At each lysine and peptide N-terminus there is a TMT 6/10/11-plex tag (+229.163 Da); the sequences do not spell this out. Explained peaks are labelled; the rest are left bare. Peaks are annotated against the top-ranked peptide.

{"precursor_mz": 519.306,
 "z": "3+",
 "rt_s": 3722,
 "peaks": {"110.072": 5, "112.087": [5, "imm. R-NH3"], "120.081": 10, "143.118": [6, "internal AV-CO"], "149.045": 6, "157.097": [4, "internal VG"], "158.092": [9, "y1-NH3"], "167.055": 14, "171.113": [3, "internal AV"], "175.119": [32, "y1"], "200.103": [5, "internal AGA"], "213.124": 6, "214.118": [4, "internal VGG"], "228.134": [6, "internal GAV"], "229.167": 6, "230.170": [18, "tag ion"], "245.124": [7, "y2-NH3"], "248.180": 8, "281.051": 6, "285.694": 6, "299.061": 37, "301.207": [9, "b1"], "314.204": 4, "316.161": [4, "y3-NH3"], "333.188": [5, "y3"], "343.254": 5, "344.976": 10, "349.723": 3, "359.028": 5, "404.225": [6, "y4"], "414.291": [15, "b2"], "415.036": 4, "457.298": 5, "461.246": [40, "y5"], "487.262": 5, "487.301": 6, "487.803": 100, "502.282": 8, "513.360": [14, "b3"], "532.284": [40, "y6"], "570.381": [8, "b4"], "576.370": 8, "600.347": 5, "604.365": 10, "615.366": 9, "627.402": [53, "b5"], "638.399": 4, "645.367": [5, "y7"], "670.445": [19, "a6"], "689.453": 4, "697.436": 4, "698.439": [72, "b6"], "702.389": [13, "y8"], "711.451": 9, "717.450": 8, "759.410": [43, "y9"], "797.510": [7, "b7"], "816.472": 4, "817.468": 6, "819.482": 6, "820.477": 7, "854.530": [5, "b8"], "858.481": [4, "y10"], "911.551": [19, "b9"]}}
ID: ALVGGAVGGLAGAASR
Estimated confidence: 0.99
Theoretical neutral mass: 1554.9045 Da
Explained intensity: 58%
Cleavages seen: 14 of 15
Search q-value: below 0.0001
Protein's organism: Equus caballus
Precursor neutral mass: 1554.896 Da

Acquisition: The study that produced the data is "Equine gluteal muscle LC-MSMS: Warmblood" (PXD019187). Species: Equus caballus. Sample conditions: strain: Warmblood; material: gluteus medius muscle; mixed groups: myofibrillar myopathy and control horses in one TMT10 set; extract: RIPA buffer protein extract, tryptic peptides. Peptides were produced with trypsin as the protease. Mass spectrometer: Q Exactive HF.